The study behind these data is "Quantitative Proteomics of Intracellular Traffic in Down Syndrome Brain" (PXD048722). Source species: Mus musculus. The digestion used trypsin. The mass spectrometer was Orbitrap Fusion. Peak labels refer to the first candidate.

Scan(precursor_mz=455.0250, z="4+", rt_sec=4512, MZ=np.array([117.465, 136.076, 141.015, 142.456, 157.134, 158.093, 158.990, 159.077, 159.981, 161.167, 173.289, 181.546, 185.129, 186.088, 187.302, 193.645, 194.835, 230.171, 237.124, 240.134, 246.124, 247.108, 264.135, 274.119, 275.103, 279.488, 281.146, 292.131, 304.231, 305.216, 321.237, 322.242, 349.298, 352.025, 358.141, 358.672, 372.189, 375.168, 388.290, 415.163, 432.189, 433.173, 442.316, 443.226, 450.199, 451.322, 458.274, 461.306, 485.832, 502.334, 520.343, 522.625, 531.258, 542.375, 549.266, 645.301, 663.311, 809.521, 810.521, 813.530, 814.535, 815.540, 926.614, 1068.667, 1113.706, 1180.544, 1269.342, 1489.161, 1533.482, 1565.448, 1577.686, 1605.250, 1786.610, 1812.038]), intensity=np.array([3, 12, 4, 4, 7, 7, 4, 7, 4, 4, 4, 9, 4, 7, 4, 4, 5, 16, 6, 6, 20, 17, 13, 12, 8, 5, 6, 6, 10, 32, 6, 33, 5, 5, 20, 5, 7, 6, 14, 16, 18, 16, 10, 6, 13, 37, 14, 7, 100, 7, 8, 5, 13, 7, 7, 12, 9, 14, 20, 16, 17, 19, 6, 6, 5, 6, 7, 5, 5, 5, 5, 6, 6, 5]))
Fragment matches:
485.832	y3++
451.322	y1
305.216	whole tag
432.189	b4-H2O
433.173	b4-NH3
531.258	b5-H2O
264.135	a2
450.199	b4
274.119	b2-H2O
136.076	imm(Y)
645.301	b6-H2O
442.316	y2++
663.311	b6
275.103	b2-NH3
549.266	b5
542.375	y4++
372.189	internal-TGVN
375.168	b3-H2O
292.131	b2
Putative peptide: QYTGVNAISK(+304.21)K(+304.21) (prob. 0.99)
Formula: C69[13C]14H139N17[15N]4O23; Theoretical neutral mass: 1816.0704 Da; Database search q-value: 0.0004; Organism: Mus musculus; Observed mass: 1816.071 Da; Residues whose order the peaks leave open: Q1-Y2, T3-G4